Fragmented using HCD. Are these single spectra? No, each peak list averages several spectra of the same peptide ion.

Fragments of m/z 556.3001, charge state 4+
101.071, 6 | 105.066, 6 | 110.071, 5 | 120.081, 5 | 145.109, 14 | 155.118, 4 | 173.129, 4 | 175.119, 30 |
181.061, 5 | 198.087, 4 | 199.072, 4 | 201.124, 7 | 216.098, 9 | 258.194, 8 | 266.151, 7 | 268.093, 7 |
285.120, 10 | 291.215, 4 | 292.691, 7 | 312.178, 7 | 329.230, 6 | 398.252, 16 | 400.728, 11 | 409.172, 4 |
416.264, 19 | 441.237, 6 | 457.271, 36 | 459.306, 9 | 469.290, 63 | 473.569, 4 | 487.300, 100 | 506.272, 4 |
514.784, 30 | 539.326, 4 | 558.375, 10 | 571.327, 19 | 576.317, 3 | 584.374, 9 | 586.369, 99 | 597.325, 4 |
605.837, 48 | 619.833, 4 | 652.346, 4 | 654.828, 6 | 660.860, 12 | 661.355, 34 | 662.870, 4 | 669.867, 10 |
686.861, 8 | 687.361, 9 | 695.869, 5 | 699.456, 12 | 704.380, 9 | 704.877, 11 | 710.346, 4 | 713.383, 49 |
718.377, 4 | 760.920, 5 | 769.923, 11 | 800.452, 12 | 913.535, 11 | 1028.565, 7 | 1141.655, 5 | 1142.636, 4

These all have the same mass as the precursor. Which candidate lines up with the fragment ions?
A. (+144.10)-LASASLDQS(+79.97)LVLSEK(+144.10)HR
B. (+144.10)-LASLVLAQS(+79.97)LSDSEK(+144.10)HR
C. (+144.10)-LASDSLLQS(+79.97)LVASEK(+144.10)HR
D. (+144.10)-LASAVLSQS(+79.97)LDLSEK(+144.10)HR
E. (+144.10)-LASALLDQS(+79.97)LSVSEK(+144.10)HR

Answer: D
How many b and y ions does each candidate match? 12 for A, 9 for B, 9 for C, 19 for D and 10 for E.

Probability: 0.98
Ions assigned: 101.071 imm(Q), 110.071 imm(H), 145.109 tag ion, 173.129 int(LS-CO), 175.119 y1, 198.087 int(SQ-H2O), 201.124 int(LS), 216.098 int(SQ), 258.194 b1, 292.691 y3++, 312.178 y2, 329.230 b2, 398.252 b3-H2O, 400.728 y5++, 416.264 b3, 457.271 y6++, 459.306 a4, 469.290 b4-H2O, 487.300 b4, 506.272 y7-NH3++, 514.784 y7++, 558.375 a5, 571.327 y8++, 584.374 y3, 586.369 b5, 605.837 y9-H3PO4++, 654.828 y9++, 669.867 y10-H3PO4++, 699.456 b6, 710.346 y10-NH3++, 713.383 y11-H3PO4++, 769.923 y12-H3PO4++, 800.452 y5, 913.535 y6, 1028.565 y7, 1141.655 y8